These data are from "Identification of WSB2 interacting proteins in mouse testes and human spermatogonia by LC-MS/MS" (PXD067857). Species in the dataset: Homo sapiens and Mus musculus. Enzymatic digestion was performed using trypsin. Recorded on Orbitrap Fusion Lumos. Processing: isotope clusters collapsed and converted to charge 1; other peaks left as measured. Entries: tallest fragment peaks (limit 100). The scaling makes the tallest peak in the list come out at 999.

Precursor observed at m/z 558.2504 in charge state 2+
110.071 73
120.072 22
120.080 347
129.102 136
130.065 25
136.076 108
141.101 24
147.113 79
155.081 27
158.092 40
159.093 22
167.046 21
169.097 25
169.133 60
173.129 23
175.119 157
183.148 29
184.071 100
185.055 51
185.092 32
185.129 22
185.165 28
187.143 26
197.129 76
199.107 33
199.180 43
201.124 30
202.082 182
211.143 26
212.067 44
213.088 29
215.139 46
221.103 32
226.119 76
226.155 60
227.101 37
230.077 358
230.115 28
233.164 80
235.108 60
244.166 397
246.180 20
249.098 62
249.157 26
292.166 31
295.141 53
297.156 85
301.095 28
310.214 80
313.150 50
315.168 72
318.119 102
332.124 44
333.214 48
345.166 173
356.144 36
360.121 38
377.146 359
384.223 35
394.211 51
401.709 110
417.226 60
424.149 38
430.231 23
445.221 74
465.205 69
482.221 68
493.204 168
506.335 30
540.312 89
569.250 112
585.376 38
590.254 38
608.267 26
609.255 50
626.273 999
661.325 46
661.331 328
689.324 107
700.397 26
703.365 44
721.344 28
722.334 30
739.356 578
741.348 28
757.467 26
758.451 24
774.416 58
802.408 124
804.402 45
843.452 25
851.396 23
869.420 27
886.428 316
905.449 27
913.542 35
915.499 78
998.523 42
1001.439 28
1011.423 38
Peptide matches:
* NDFLGSFC(+57.02)R, near certain
Mods: carbamidomethylation on C8; Elemental formula: C48H70N14O15S; Monoisotopic mass: 1114.4866 Da; Precursor error: -0.3 ppm; Bond coverage: 7 of 8; Organism: Mus musculus; Neutral mass: 1114.486 Da; Residues whose order the peaks leave open: F7-C8
Assignments: 175.12 [y1+], 482.22 [y3+], 569.25 [y4+], 626.27 [y5+], 739.36 [y6+], 886.43 [y7+], 1001.44 [y8+], 230.08 [b2+], 377.15 [b3+], 158.09 [y1-NH3+], 318.12 [y2-NH3+], 608.27 [y5-H2O+], 721.34 [y6-H2O+], 722.33 [y6-NH3+], 212.07 [b2-H2O+], 360.12 [b3-NH3+], 202.08 [a2+], 235.11 [int(SF)], 120.08 [immonium F]